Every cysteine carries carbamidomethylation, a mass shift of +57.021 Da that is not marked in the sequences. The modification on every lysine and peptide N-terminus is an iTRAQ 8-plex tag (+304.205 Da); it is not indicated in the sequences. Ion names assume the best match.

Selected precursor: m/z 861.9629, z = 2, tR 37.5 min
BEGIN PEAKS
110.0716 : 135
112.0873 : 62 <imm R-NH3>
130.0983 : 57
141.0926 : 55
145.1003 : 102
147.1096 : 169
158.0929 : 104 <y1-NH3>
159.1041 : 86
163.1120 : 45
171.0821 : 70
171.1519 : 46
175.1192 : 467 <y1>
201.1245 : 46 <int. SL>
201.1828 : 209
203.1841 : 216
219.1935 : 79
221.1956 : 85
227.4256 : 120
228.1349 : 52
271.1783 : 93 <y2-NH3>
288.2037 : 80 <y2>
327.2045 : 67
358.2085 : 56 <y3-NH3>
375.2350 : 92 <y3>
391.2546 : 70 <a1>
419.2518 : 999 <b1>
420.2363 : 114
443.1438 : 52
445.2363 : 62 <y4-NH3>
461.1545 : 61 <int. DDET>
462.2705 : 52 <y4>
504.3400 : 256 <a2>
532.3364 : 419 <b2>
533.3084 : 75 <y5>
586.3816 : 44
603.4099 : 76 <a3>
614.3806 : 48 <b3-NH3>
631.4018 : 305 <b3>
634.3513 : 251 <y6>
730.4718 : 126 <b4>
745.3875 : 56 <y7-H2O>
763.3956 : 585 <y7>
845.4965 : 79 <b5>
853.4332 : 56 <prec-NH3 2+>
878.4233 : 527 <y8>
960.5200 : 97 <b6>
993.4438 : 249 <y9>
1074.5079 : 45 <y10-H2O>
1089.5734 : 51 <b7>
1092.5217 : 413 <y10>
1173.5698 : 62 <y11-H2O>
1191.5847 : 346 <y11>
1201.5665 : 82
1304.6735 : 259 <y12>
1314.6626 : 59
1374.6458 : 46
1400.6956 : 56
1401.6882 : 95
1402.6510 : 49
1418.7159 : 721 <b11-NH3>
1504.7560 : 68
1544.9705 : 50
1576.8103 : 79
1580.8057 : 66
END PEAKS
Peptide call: NLVVDDETASSLR
Chance of being right: 0.99
Competing matches: none close
Modified residues: only the fixed ones
Molecular formula: C65[13C]7H123N20[15N]O27
Explained intensity: 75%
Backbone bonds with an ion: 12 of 12
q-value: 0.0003
Precursor neutral mass: 1721.911 Da

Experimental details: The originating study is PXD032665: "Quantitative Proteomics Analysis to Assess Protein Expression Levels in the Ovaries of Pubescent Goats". The sample analysed here came from Capra hircus. Recorded for this sample: strain: Anhui white goat; material: ovary; itraq mix: prepubertal and pubertal ovaries. The protease here was trypsin. Instrument = Q Exactive HF.